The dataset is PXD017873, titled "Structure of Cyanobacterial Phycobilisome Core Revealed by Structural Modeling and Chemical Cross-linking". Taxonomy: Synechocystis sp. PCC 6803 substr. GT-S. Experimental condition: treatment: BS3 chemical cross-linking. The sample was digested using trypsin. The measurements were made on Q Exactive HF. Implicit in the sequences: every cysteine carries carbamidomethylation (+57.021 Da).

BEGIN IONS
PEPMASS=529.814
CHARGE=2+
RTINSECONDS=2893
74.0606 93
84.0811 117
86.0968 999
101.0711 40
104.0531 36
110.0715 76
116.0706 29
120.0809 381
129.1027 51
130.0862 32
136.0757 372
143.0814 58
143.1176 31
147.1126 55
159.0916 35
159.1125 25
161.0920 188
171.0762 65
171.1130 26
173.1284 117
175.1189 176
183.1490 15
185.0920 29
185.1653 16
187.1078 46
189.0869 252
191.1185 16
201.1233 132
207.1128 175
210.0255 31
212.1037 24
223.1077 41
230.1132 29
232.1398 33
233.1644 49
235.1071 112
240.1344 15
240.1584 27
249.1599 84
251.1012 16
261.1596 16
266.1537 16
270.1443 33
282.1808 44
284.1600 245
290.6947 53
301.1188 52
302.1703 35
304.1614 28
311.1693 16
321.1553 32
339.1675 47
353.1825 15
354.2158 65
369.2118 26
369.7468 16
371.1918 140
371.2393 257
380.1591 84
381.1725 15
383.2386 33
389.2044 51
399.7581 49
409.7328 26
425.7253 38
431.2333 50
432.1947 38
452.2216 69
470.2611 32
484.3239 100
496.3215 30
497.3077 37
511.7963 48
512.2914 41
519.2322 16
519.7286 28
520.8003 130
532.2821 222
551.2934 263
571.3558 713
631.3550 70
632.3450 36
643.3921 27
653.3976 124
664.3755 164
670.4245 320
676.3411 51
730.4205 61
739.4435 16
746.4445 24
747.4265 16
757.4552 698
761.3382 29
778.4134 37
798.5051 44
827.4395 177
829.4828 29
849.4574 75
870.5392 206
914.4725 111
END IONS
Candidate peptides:
* TSLSVSIPVR (confident, 99%)
Monoisotopic mass: 1057.6132 Da | Matched intensity: 52% | Cleavages seen: 7 of 9 | Source protein: NADP-specific glutamate dehydrogenase (gdhA, P54386) | Location: 35-44
Peak identities:
y1 175.1189
y3 371.2393
y4 484.3239
y5 571.3558
y6 670.4245
y7 757.4552
y8 870.5392
b2 189.0869
b3 302.1703
b4 389.2044
y3-NH3 354.2158
y6-NH3 653.3976
y7-H2O 739.4435
b2-H2O 171.0762
b3-H2O 284.1600
b4-H2O 371.1918
b5-H2O 470.2611
a1 74.0606
a2 161.0920
internal SV-CO 159.1125
internal SL-CO 173.1284
internal SV 187.1078
internal SL 201.1233
L/I immonium 86.0968